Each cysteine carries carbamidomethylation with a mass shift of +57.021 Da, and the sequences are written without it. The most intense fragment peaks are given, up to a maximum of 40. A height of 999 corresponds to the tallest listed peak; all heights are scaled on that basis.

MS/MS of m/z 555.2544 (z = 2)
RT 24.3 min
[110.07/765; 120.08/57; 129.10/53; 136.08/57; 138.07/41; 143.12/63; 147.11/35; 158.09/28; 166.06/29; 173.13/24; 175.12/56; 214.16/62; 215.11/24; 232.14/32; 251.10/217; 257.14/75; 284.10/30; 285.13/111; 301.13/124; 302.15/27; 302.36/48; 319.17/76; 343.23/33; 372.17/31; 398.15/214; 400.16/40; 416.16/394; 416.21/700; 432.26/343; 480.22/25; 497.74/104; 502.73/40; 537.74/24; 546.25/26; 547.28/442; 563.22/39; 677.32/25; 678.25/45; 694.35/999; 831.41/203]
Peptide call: DYHFDLSGR [secure]
Modified residues: none
Formula: C49H68N14O16
Mass error: +0.4 ppm
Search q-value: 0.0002
Measured neutral mass: 1108.494 Da
Peptide ends: one end was not made by the enzyme
Residues whose order the peaks leave open: none
Assignments:
[110.07/765 imm H; 120.08/57 imm F; 129.10/53 n/a; 136.08/57 imm Y; 138.07/41 n/a; 143.12/63 n/a; 147.11/35 n/a; 158.09/28 y1-NH3; 166.06/29 n/a; 173.13/24 n/a; 175.12/56 y1; 214.16/62 n/a; 215.11/24 y2-NH3; 232.14/32 y2; 251.10/217 a2; 257.14/75 HF-CO internal; 284.10/30 n/a; 285.13/111 HF internal; 301.13/124 YH internal; 302.15/27 y3-NH3; 302.36/48 n/a; 319.17/76 y3; 343.23/33 n/a; 372.17/31 n/a; 398.15/214 b3-H2O; 400.16/40 HFD internal; 416.16/394 b3; 416.21/700 y7 2+; 432.26/343 y4; 480.22/25 n/a; 497.74/104 y8 2+; 502.73/40 n/a; 537.74/24 n/a; 546.25/26 p-H2O 2+; 547.28/442 y5; 563.22/39 b4; 677.32/25 y6-NH3; 678.25/45 b5; 694.35/999 y6; 831.41/203 y7]

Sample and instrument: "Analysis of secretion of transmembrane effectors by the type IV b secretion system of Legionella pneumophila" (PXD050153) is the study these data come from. Organism of origin: Legionella pneumophila. Enzyme: trypsin. Instrument used: Q Exactive. Fragmentation used: HCD.